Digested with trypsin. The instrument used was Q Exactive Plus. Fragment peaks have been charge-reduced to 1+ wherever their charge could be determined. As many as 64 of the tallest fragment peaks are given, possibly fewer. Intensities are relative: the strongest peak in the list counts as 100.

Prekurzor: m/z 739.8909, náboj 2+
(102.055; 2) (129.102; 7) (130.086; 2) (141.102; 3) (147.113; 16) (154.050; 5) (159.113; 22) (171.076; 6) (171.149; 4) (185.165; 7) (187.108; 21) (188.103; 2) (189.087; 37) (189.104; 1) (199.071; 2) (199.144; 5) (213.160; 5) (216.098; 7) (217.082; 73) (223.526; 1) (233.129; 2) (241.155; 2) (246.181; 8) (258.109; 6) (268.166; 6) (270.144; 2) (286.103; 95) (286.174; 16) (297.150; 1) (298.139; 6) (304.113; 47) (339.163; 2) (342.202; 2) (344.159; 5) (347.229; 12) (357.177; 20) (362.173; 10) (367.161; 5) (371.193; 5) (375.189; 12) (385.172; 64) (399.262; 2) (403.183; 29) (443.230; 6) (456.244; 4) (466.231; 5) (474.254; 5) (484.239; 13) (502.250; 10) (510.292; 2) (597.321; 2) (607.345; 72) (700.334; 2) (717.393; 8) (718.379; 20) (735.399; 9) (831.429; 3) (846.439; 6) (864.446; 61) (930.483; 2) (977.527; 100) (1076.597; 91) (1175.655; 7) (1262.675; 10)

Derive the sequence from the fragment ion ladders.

The precursor at m/z 739.8909 with charge 2+ has a neutral mass of 1477.767 Da.

y ions in order from the C-terminus, measured from water plus a proton (19.018):
y1 147.113: +128.095 = K
y2 246.181: +99.068 = V
y3 347.229: +101.048 = T
y4 510.292: +163.063 = Y
y5 607.345: +97.053 = P
y6 735.399: +128.054 = Q
y7 864.446: +129.047 = E
y8 977.527: +113.081 = L/I
y9 1076.597: +99.070 = V
y10 1175.655: +99.058 = V
Mass difference, last y ion to MH+: 303.12 = a gap that may be M(+15.99) + R (this step gives no order)

Series: b; read from: N-terminus; start: a proton (1.007):
b2 217.082: +216.075 = a gap that may be D + T, or E + S (this step gives no order)
b3 304.113: +87.031 = S
b4 403.183: +99.070 = V
b5 502.250: +99.067 = V

Result: [216.075 Da]SVVLEQPYTVK, incomplete where a mass is shown. Each L may be isoleucine.

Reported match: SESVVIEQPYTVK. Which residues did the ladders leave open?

- SE: calculated 216.075, observed 216.075
Calculated mass 1477.766 Da; observed 1477.767 Da.

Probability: 99%
Annotation: y8 977.527 | b3-H2O 286.103 | y9 1076.597 | b2 217.082 | y5 607.345 | b4-H2O 385.172 | y7 864.446 | b3 304.113 | a2 189.087 | b4 403.183 | internal SV-CO 159.113 | internal SV 187.108 | y6-NH3 718.379 | y1 147.113 | internal SVV 286.174 | b5-H2O 484.239 | y3 347.229 | a4 375.189 | internal PYT 362.173 | b5 502.250 | y6 735.399 | y2 246.181 | y6-H2O 717.393 | y1-H2O 129.102 | y10 1175.655 | internal VI-CO 185.165 | y7-H2O 846.439 | internal SVV-H2O 268.166 | internal EQ 258.109 | a5 474.254 | internal PYT-H2O 344.159 | internal VI 213.160 | internal VV 199.144 | internal IEQ 371.193 | internal VV-CO 171.149 | b6-H2O 597.321 | b2-H2O 199.071 | y1-NH3 130.086 | y4 510.292 | internal SVVI 399.262 | imm E 102.055 | internal VIE 342.202